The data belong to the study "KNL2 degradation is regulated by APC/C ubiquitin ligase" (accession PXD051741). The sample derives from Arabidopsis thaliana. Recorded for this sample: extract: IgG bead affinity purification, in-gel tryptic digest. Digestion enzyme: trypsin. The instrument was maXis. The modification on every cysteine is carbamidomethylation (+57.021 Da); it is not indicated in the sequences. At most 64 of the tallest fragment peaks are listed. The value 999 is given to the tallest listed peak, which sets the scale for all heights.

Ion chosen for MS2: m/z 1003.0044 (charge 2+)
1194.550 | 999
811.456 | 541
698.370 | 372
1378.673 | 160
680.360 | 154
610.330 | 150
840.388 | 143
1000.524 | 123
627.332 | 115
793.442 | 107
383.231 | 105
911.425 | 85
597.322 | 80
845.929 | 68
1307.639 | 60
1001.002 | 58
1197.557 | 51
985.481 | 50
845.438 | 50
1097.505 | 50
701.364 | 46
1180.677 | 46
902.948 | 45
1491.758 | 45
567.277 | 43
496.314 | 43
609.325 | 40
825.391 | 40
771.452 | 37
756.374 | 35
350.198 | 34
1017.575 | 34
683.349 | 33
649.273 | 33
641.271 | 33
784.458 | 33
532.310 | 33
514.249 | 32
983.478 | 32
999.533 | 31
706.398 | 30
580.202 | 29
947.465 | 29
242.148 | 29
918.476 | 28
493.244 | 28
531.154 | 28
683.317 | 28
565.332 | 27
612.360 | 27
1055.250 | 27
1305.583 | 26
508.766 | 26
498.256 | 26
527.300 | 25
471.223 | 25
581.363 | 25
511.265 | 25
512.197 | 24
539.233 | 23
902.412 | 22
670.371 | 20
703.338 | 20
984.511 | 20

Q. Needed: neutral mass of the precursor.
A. The m/z less the proton mass (1.00728), all multiplied by 2, is 2003.994 Da.

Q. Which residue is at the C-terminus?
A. It is arginine (R).

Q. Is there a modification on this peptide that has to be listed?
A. No modifications to list.

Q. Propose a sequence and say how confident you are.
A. SIDPTLALPWAGSADTYAR
Chance of being right: 0.99

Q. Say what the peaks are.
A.
y11	1194.550
b8	811.456
b7	698.370
y13	1378.673
b7-H2O	680.360
y8	840.388
b6	627.332
b8-H2O	793.442
internal PTLA	383.231
y9	911.425
y12	1307.639
y16 2+	845.438
y10	1097.505
y17 2+	902.948
y14	1491.758
internal PTLAL	496.314
b6-H2O	609.325
b5	514.249
y4-NH3	493.244

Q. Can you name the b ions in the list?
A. b5, b6, b7 and b8.

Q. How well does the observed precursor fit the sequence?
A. The theoretical m/z is 1003.0049, which gives an error of -0.5 ppm.

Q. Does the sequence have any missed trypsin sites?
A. The peptide contains none.

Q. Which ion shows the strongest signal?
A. m/z 1194.550 is due to y11, that is, the last 11 residues (PWAGSADTYAR), charge 1+.